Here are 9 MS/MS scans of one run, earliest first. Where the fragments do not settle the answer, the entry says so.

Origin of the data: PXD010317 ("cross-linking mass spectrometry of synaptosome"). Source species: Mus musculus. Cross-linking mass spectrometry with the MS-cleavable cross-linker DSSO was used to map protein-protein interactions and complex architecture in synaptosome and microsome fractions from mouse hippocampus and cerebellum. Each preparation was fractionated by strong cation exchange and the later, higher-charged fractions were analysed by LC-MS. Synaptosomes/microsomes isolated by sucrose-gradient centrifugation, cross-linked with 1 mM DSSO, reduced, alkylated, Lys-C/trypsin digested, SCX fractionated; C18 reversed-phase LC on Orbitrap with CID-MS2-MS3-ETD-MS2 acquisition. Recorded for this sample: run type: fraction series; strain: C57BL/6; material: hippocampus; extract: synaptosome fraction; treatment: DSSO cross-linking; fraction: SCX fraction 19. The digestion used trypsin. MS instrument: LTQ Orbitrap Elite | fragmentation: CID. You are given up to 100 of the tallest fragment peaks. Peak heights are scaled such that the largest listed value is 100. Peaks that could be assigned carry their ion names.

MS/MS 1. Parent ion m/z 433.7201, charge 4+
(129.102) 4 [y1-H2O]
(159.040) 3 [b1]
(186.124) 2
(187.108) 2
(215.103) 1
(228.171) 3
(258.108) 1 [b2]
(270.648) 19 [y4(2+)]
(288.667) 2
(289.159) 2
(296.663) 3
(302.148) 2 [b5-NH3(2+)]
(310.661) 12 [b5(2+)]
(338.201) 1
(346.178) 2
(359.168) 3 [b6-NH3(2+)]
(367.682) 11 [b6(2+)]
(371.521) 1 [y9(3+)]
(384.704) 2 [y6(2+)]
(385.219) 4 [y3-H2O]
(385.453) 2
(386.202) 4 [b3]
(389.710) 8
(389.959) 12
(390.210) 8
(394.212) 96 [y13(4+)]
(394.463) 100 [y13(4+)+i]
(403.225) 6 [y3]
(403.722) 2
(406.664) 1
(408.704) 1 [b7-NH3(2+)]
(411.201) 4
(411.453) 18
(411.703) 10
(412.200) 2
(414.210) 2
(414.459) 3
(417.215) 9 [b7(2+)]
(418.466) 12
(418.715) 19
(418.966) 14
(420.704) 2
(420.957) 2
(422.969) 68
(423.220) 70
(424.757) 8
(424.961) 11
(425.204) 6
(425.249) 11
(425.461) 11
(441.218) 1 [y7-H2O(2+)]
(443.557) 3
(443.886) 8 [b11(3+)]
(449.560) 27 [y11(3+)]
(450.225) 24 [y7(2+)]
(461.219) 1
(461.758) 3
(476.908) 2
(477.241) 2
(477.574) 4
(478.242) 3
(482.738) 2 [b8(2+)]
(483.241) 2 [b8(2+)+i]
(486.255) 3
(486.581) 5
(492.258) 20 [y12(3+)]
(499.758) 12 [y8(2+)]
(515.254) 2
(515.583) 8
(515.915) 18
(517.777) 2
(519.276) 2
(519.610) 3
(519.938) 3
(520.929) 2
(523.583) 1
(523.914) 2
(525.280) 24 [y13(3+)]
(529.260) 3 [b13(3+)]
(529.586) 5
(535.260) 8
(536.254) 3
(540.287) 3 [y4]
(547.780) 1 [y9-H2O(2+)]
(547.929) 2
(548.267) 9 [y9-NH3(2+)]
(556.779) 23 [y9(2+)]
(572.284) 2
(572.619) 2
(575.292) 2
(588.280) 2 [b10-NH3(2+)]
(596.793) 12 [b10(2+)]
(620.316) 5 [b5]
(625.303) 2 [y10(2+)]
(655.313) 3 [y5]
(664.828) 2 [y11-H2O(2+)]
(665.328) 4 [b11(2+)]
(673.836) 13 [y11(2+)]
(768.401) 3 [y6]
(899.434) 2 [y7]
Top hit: (+43.01)-DVKPHNVMIDHQQK, strong, 85%
Protein match: Casein kinase II subunit alpha' (Csnk2a2, O54833)

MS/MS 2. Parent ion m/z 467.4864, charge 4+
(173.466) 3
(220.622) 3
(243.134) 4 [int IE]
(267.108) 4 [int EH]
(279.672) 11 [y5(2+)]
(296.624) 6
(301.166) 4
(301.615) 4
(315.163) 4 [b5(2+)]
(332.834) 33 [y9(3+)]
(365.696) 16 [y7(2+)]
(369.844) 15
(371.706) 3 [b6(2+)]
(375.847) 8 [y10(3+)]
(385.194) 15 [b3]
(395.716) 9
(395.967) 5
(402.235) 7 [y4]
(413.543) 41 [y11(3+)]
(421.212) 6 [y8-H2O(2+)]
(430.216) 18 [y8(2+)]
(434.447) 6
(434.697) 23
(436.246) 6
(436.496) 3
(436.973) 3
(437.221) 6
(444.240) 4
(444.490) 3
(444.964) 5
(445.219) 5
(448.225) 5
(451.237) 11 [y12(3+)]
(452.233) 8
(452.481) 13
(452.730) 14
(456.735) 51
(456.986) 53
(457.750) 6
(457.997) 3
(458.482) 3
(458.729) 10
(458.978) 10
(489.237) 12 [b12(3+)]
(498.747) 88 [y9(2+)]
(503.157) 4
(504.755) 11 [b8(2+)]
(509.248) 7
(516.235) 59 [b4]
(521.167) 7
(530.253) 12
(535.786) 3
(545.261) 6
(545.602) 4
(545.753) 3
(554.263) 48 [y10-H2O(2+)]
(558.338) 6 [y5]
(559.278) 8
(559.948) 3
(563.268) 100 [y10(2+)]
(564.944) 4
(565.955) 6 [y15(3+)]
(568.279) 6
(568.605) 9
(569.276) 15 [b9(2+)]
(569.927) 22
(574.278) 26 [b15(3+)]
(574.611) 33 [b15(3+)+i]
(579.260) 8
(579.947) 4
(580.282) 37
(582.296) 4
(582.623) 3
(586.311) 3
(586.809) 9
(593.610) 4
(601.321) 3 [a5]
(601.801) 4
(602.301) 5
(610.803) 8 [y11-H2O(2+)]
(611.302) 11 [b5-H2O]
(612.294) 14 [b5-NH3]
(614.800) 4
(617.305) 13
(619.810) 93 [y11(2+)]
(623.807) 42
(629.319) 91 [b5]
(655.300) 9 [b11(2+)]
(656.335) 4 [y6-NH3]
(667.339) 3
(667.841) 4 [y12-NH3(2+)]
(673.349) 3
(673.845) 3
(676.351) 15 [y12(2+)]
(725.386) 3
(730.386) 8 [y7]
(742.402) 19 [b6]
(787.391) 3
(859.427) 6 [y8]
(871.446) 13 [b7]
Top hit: (+43.01)-QRGMIIEHEGDRPASK, moderate, 70%

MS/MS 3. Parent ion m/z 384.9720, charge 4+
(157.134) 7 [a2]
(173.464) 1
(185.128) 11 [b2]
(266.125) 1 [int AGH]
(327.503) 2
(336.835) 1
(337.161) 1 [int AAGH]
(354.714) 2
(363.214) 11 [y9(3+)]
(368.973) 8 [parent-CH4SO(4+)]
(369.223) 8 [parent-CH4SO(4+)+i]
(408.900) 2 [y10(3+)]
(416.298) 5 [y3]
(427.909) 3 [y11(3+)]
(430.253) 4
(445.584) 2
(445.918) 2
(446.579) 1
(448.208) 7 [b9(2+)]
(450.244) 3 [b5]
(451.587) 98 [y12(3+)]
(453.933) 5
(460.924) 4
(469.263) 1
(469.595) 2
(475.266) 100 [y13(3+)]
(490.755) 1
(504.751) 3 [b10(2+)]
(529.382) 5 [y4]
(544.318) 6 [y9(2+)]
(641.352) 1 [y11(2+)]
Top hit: IAAGHPSM(+15.99)NLLLRK, very strong, 98%
Protein match: Isocitrate dehydrogenase [NAD] subunit alpha, mitochondrial (Idh3a, Q9D6R2)

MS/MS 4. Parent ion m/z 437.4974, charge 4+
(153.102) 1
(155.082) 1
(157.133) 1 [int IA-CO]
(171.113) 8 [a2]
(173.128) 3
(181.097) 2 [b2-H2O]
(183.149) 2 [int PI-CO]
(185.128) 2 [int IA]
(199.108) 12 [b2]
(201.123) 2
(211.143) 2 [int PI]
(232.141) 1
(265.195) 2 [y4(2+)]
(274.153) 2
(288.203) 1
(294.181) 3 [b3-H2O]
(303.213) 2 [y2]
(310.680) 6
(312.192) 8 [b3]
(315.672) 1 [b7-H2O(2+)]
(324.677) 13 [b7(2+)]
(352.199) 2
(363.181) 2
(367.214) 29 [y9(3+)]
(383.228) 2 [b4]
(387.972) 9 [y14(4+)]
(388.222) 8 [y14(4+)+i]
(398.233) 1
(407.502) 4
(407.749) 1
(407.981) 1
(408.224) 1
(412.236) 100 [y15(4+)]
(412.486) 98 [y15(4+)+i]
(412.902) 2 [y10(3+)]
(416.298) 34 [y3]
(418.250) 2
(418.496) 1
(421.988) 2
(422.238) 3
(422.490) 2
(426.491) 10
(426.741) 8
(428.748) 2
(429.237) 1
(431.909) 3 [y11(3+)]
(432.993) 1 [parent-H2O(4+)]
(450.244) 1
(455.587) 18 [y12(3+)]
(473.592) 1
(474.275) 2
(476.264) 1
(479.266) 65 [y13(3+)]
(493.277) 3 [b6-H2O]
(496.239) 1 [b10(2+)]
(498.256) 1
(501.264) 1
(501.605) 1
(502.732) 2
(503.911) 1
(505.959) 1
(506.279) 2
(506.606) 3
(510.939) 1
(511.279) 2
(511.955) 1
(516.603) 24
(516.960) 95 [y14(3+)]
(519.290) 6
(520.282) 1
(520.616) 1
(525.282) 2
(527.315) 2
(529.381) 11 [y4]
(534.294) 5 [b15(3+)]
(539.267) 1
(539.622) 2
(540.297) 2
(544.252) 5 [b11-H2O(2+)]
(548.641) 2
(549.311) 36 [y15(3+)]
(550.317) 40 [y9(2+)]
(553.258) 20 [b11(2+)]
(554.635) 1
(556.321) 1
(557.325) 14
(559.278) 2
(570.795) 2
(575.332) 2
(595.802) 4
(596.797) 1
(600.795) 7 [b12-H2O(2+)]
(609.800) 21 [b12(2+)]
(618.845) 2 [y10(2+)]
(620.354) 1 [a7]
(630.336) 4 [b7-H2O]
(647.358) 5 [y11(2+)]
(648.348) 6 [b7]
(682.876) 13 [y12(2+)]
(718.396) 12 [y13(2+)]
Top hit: TPIAAGHPS(+27.99)MNLLLRK, moderate, 75%

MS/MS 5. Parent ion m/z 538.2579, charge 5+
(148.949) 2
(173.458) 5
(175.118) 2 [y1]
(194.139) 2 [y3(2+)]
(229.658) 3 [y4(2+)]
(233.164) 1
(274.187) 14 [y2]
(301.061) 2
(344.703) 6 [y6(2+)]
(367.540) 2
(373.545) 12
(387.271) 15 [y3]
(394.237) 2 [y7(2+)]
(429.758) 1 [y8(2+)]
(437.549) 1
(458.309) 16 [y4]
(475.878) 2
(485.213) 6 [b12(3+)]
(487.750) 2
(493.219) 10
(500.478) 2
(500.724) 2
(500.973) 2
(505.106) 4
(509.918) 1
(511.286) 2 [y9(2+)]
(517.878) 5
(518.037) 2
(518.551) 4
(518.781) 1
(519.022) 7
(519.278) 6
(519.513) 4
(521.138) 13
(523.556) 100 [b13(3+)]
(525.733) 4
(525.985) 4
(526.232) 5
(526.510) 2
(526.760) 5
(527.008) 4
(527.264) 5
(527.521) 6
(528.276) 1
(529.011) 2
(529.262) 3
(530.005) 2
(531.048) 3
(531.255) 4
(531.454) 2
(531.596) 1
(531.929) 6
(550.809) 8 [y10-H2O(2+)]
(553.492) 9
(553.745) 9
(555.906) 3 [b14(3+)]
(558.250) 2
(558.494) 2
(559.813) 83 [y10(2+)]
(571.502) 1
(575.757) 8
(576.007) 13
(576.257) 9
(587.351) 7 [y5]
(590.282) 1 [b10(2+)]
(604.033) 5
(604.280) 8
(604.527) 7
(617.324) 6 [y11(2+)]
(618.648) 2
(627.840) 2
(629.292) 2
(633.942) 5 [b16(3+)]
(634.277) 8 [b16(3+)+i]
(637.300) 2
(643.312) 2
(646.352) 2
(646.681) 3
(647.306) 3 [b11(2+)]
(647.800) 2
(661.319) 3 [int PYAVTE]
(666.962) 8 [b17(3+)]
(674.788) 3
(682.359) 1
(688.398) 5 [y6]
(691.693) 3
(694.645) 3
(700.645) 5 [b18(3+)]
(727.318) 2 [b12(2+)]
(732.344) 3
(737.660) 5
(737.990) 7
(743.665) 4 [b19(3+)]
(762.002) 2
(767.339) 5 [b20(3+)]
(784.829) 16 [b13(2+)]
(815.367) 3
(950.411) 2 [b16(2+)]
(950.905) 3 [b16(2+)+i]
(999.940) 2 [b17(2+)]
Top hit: GYFEDRRPSANC(+57.02)DPYAVTEAIVR as its M+1 isotope, very strong, 99%

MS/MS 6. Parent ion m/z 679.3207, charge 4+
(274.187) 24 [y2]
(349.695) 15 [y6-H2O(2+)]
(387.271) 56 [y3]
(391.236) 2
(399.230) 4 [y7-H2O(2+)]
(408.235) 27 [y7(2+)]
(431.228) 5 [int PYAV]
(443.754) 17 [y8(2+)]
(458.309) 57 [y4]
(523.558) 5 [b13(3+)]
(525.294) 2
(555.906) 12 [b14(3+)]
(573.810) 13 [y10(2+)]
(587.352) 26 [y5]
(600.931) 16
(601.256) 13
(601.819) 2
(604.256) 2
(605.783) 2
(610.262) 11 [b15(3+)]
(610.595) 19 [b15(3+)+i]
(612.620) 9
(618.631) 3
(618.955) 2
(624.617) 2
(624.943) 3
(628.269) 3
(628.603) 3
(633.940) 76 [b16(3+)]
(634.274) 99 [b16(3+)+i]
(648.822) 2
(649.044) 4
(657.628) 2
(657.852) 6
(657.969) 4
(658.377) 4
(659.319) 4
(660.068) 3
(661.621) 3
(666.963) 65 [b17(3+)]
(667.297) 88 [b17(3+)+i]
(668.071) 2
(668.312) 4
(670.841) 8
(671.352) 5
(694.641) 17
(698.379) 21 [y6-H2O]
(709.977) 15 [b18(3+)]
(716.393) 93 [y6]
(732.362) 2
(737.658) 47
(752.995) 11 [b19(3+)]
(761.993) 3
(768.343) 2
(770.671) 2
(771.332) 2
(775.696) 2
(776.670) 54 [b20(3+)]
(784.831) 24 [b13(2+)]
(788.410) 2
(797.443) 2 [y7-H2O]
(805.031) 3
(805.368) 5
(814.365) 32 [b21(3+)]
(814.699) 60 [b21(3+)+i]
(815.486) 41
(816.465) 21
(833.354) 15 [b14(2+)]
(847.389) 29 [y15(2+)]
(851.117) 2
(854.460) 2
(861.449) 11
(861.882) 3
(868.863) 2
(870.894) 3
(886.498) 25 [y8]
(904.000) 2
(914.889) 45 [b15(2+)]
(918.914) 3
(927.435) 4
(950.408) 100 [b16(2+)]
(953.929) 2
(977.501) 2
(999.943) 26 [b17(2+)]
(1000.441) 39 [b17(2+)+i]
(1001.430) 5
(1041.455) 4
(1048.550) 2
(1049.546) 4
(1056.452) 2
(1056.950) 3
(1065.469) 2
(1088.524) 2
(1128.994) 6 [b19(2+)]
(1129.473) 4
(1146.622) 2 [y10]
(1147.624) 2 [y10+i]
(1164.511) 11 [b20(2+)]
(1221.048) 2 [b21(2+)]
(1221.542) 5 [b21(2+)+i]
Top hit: GYFEDRRPSANC(+57.02)DPYAVT(+27.99)EAIVR, strong, 90%

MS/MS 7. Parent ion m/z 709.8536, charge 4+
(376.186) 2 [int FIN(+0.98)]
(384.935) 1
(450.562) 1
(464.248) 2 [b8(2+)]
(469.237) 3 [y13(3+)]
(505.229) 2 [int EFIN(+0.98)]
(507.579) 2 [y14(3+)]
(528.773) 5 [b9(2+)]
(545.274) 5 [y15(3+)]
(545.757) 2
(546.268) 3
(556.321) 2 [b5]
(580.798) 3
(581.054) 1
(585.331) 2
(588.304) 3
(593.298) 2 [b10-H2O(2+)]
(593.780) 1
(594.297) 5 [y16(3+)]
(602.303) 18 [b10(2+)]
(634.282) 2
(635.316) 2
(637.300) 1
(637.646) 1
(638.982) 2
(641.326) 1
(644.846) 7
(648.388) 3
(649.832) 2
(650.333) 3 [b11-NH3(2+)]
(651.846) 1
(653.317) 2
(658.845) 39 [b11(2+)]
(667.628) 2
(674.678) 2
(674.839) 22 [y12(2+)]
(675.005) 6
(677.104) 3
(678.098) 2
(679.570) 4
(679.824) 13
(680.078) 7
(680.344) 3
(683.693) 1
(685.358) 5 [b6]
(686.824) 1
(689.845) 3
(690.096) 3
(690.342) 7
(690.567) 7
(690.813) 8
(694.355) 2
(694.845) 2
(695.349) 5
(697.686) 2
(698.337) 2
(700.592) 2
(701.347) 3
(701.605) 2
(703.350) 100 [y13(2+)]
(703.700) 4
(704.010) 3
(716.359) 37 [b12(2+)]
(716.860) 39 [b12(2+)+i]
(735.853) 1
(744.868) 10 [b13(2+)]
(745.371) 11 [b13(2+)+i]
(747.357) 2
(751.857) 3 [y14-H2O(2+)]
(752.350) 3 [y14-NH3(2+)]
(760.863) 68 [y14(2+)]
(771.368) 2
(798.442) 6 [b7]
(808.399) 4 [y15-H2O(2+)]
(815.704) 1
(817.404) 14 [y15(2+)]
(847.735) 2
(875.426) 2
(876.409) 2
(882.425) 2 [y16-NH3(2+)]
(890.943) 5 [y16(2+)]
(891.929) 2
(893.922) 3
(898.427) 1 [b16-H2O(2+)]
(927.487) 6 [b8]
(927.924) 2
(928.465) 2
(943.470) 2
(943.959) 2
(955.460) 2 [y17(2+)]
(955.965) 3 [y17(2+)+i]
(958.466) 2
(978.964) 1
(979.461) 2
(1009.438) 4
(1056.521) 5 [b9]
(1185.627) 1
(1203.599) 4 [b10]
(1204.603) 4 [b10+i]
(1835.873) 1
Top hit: TNRLAELEEFIN(+0.98)GPNNAHIQQVGDR, strong, 90%

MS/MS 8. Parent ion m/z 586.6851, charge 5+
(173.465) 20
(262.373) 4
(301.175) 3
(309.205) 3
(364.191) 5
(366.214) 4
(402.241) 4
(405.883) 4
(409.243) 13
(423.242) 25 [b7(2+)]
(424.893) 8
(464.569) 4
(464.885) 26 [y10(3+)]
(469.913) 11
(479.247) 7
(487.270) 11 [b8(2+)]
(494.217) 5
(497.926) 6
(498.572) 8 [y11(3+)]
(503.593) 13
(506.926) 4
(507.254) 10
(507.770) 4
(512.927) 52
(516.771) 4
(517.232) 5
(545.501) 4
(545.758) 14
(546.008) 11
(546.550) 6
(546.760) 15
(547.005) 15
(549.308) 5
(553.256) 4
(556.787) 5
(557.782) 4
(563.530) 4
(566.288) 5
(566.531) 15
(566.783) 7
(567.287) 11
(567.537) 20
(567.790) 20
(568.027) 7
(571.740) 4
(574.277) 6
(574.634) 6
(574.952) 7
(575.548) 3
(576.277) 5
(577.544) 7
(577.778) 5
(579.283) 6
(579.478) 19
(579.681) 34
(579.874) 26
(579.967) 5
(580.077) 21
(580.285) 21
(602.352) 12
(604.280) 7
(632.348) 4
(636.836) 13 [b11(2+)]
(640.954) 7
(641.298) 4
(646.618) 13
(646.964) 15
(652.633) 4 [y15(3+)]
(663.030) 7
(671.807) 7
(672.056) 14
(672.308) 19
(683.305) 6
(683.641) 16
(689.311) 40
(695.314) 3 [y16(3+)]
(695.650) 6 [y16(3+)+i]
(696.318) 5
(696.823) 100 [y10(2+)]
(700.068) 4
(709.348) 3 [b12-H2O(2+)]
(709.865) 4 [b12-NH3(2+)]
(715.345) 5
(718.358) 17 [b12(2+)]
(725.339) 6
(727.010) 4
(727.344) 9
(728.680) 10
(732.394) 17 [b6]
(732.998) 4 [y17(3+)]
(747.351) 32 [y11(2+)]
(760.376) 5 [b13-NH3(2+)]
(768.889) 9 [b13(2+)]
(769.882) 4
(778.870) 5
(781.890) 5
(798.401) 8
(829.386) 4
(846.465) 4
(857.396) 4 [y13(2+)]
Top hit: LIKDDFLQQNGYTPYDRFC(+57.02)PFYK as its M+1 isotope, very weak, 30%

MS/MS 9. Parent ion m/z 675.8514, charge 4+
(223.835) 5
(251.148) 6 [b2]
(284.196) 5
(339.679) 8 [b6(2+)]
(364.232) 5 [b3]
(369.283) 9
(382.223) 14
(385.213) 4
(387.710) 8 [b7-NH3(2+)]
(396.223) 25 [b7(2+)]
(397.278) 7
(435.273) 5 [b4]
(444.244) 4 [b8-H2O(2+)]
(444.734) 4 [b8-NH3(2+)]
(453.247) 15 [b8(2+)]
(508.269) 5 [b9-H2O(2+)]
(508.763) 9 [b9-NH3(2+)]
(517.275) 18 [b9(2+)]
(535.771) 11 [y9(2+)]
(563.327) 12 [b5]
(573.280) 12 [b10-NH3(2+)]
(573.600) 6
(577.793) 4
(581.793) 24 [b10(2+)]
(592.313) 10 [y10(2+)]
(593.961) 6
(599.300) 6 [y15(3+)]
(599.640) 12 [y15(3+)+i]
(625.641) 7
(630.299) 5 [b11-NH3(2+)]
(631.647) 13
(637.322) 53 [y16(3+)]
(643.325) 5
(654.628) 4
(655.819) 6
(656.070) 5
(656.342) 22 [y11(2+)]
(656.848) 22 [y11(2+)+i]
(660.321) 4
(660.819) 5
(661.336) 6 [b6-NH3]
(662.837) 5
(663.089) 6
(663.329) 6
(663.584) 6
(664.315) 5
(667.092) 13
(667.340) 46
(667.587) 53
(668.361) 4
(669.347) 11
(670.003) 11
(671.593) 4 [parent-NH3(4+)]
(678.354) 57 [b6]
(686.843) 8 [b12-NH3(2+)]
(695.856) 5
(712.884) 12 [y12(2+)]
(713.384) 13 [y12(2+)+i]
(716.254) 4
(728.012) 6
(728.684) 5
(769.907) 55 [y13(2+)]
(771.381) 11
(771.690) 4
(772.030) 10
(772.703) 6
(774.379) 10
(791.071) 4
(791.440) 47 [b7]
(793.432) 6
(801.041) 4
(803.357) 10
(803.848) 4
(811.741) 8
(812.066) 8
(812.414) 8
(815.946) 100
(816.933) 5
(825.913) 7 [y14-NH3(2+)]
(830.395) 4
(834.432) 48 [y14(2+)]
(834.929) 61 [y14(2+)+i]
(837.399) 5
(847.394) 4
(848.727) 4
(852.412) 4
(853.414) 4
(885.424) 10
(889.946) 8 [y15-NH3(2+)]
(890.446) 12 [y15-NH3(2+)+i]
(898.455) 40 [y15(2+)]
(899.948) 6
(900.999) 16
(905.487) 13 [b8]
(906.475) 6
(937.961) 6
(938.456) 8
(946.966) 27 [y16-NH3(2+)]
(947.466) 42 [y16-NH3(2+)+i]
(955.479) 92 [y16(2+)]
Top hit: LHIAQDINQENLQLFLGSYN(+0.98)GRR, strong, 85%
Protein match: Protein NDRG3 (Ndrg3, Q9QYF9)